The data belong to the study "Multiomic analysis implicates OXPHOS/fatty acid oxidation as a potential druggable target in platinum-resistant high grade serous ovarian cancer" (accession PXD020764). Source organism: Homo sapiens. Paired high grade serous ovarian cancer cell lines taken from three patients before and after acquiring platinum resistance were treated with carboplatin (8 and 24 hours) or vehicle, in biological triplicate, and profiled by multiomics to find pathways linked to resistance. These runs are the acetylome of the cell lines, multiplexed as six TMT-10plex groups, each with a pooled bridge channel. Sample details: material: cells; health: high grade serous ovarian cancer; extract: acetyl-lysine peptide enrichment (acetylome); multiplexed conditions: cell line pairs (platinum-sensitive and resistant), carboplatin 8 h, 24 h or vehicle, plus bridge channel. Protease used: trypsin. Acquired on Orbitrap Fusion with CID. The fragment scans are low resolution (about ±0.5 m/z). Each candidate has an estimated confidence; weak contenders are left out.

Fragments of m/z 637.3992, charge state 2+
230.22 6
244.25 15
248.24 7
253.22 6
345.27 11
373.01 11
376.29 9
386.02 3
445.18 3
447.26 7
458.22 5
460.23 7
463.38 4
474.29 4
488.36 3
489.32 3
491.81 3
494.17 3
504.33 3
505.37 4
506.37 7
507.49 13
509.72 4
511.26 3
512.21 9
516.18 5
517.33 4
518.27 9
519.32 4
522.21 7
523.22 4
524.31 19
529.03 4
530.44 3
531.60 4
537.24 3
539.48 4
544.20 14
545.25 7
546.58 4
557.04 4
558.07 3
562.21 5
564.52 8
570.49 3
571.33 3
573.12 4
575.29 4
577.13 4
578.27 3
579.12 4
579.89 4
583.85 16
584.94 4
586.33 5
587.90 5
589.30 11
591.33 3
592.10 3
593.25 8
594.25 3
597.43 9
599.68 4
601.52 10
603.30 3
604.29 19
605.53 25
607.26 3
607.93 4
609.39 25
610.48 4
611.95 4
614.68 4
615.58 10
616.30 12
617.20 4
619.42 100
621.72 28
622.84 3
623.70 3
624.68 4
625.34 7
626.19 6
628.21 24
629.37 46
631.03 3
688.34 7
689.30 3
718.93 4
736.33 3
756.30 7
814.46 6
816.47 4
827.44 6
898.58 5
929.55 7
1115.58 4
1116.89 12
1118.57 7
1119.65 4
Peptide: [+229.1629]-DIQK[+42.0106]AAK[+229.1629]
Assignment confidence: 90%
Formula: C51[13C]8H102N12[15N]2O16
Error: +2.4 ppm
Share of listed intensity explained: 17%
Bond coverage: 6 of 6
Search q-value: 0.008
Source protein: Delta-1-pyrroline-5-carboxylate synthase (ALDH18A1, P54886)
Protein positions: 566-572
Measured neutral mass: 1272.784 Da
Stretches of unproven order: none
Peaks accounted for:
  345.27 b1
  376.29 y1
  447.26 y2
  458.22 b2
  518.27 y3
  586.33 b3
  628.21 parent-H2O++
  629.37 parent-NH3++
  816.47 y5
  827.44 b5
  898.58 b6
  929.55 y6